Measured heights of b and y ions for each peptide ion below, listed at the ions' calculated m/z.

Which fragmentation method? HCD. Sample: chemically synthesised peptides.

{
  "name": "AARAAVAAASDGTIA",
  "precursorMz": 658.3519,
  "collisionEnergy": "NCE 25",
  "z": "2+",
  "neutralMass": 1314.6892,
  "ms2": [[1113.565,1000,"b(13)"],[1012.517,172,"b(12)"],[955.496,190,"b(11)"],[840.469,241,"b(10)"],[776.378,34,"y(9)"],[753.437,569,"b(9)"],[705.341,34,"y(8)"],[682.399,466,"b(8)"],[634.304,69,"y(7)"],[622.833,17,"y(14)^2"],[613.828,207,"b(14)^2"],[611.362,276,"b(7)"],[563.267,103,"y(6)"],[557.286,931,"b(13)^2"],[540.325,310,"b(6)"],[506.762,362,"b(12)^2"],[478.251,207,"b(11)^2"],[476.235,52,"y(5)"],[441.257,86,"b(5)"],[420.738,138,"b(10)^2"],[377.222,172,"b(9)^2"],[370.220,34,"b(4)"],[361.208,17,"y(4)"],[341.703,52,"b(8)^2"],[304.187,34,"y(3)"],[299.183,17,"b(3)"],[203.139,552,"y(2)"]]
}

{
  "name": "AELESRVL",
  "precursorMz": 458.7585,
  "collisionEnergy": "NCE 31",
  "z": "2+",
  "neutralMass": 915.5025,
  "ms2": [[845.473,60,"y(7)"],[716.430,1000,"y(6)"],[686.347,30,"b(6)"],[603.346,760,"y(5)"],[474.303,650,"y(4)"],[387.271,40,"y(3)"],[358.719,40,"y(6)^2"],[314.171,40,"b(3)"],[231.170,20,"y(2)"],[201.087,550,"b(2)"],[132.102,30,"y(1)"]]
}

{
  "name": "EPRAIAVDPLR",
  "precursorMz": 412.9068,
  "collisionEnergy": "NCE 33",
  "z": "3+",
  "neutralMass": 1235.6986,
  "ms2": [[670.388,50,"y(6)"],[638.362,140,"b(6)"],[599.351,80,"y(5)"],[567.325,40,"b(5)"],[500.283,210,"y(4)"],[454.241,30,"b(4)"],[385.256,1000,"y(3)"],[288.203,70,"y(2)"],[193.132,110,"y(3)^2"],[175.119,180,"y(1)"]]
}

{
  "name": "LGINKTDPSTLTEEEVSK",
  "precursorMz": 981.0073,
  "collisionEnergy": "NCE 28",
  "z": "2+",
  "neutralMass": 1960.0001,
  "ms2": [[1435.680,400,"y(13)"],[1334.632,300,"y(12)"],[1219.605,1000,"y(11)"],[907.955,100,"b(17)^2"],[895.955,100,"y(16)^2"],[839.413,300,"y(15)^2"],[821.389,100,"y(7)"],[814.904,200,"b(15)^2"],[782.391,100,"y(14)^2"],[742.409,900,"b(7)"],[627.382,200,"b(6)"],[526.335,200,"b(5)"],[462.256,100,"y(4)"],[398.240,100,"b(4)"],[333.213,100,"y(3)"],[234.145,200,"y(2)"]]
}

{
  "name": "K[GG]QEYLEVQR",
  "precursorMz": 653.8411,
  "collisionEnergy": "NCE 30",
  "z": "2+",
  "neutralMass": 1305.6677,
  "ms2": [[1132.563,20,"b(8)"],[1064.537,310,"y(8)"],[1004.505,40,"b(7)"],[936.479,1000,"y(7)"],[905.436,40,"b(6)"],[807.436,420,"y(6)"],[776.394,50,"b(5)"],[663.310,70,"b(4)"],[644.373,260,"y(5)"],[531.289,230,"y(4)"],[500.246,150,"b(3)"],[402.246,160,"y(3)"],[371.204,190,"b(2)"],[303.178,130,"y(2)"],[175.119,90,"y(1)"]]
}

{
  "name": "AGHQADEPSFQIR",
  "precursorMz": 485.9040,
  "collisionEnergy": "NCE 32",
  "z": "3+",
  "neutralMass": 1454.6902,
  "ms2": [[893.375,20,"b(9)"],[747.415,670,"y(6)"],[709.290,470,"b(7)"],[650.362,1000,"y(5)"],[580.247,430,"b(6)"],[563.330,660,"y(4)"],[465.220,180,"b(5)"],[416.262,370,"y(3)"],[403.675,40,"b(8)^2"],[394.183,240,"b(4)"],[374.211,460,"y(6)^2"],[355.149,40,"b(7)^2"],[290.627,100,"b(6)^2"],[288.203,170,"y(2)"],[282.169,30,"y(4)^2"],[266.125,290,"b(3)"],[175.119,170,"y(1)"]]
}

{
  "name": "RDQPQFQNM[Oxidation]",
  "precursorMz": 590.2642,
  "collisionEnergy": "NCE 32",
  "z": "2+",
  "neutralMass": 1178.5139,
  "ms2": [[1014.475,290,"b(8)"],[900.432,730,"b(7)"],[780.334,110,"y(6)"],[772.374,580,"b(6)"],[625.305,1000,"b(5)"],[555.223,80,"y(4)"],[507.741,20,"b(8)^2"],[497.247,80,"b(4)"],[450.720,20,"b(7)^2"],[408.155,80,"y(3)"],[400.194,980,"b(3)"],[386.690,50,"b(6)^2"],[313.156,110,"b(5)^2"],[280.096,520,"y(2)"],[272.135,240,"b(2)"],[166.053,500,"y(1)"]]
}

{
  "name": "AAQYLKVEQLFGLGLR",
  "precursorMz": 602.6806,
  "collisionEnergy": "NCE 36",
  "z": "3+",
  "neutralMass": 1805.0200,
  "ms2": [[1372.831,20,"y(12)"],[1259.747,70,"y(11)"],[1131.652,310,"y(10)"],[1032.584,360,"y(9)"],[1031.552,90,"b(9)"],[903.541,200,"y(8)"],[775.482,330,"y(7)"],[774.451,90,"b(7)"],[768.451,10,"y(13)^2"],[686.919,40,"y(12)^2"],[675.382,40,"b(6)"],[662.398,950,"y(6)"],[630.377,100,"y(11)^2"],[547.287,60,"b(5)"],[515.330,1000,"y(5)"],[458.309,180,"y(4)"],[434.203,80,"b(4)"],[345.224,240,"y(3)"],[331.703,20,"y(6)^2"],[288.203,20,"y(2)"],[271.140,180,"b(3)"],[175.119,270,"y(1)"],[143.081,170,"b(2)"],[136.074,140,"Y immonium"]]
}

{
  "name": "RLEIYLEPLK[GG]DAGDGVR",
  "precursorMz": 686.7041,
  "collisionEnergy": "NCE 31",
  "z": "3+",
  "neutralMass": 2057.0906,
  "ms2": [[1270.639,20,"y(11)"],[1141.596,250,"y(10)"],[1127.646,170,"b(9)"],[1044.543,90,"y(9)"],[931.459,360,"y(8)"],[917.509,1000,"b(7)"],[788.466,330,"b(6)"],[689.321,640,"y(7)"],[685.396,10,"b(10)^2"],[675.382,380,"b(5)"],[635.823,10,"y(11)^2"],[574.294,310,"y(6)"],[571.302,910,"y(10)^2"],[522.775,40,"y(9)^2"],[512.319,130,"b(4)"],[507.785,10,"b(8)^2"],[503.257,170,"y(5)"],[466.233,200,"y(8)^2"],[459.258,50,"b(7)^2"],[446.236,40,"y(4)"],[399.235,40,"b(3)"],[394.737,30,"b(6)^2"],[338.195,20,"b(5)^2"],[331.209,240,"y(3)"],[175.119,70,"y(1)"]]
}

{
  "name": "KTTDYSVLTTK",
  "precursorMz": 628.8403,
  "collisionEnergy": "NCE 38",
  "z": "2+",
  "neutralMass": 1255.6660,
  "ms2": [[1128.578,207,"y(10)"],[1110.568,69,"b(10)"],[1027.531,310,"y(9)"],[1009.520,69,"b(9)"],[926.483,241,"y(8)"],[908.472,207,"b(8)"],[811.456,207,"y(7)"],[795.388,379,"b(7)"],[696.320,207,"b(6)"],[648.393,241,"y(6)"],[609.288,69,"b(5)"],[561.361,241,"y(5)"],[462.292,586,"y(4)"],[446.225,172,"b(4)"],[349.208,793,"y(3)"],[331.198,172,"b(3)"],[248.160,965,"y(2)"],[230.150,517,"b(2)"],[147.113,1000,"y(1)"]]
}

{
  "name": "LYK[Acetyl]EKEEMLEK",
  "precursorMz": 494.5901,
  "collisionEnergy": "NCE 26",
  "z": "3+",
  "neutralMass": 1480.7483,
  "ms2": [[1093.523,30,"b(8)"],[1035.503,40,"y(8)"],[962.483,10,"b(7)"],[906.460,30,"y(7)"],[778.365,40,"y(6)"],[684.839,1000,"y(10)^2"],[649.323,40,"y(5)"],[603.807,420,"b(9)^2"],[603.308,880,"y(9)^2"],[576.303,10,"b(4)"],[547.265,10,"b(8)^2"],[520.280,40,"y(4)"],[518.255,40,"y(8)^2"],[481.745,10,"b(7)^2"],[453.734,20,"y(7)^2"],[447.260,30,"b(3)"],[389.239,30,"y(3)"],[277.155,50,"b(2)"],[276.155,40,"y(2)"],[147.113,70,"y(1)"]]
}